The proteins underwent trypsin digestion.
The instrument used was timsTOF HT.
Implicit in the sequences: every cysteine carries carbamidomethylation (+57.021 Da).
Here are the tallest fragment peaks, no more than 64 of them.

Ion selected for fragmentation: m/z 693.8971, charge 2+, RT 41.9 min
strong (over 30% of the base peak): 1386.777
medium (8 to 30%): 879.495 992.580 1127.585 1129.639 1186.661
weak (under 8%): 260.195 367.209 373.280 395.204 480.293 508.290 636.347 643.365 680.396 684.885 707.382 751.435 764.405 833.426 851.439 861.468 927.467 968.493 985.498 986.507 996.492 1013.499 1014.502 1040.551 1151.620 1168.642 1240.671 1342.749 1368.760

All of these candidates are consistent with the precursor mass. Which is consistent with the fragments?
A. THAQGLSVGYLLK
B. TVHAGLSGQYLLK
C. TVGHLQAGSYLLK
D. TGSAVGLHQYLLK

Chosen: C (TVGHLQAGSYLLK). Ion matches (b and y): 7 for A, 8 for B, 18 for C and 7 for D.

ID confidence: 99%
Marked peaks: 1386.78 = precursor, 1186.66 = y11, 992.58 = y9, 879.50 = y8, 1129.64 = y10, 1127.59 = b11, 1014.50 = b10, 751.44 = y7, 395.20 = b4, 508.29 = b5, 851.44 = b9, 636.35 = b6, 680.40 = y6, 367.21 = a4, 684.89 = precursor-H2O^2, 1240.67 = b12, 707.38 = b7, 996.49 = b10-H2O, 833.43 = b9-H2O, 480.29 = a5, 986.51 = a10, 643.37 = y12^2, 373.28 = y3, 1168.64 = y11-H2O, 260.20 = y2, 764.41 = b8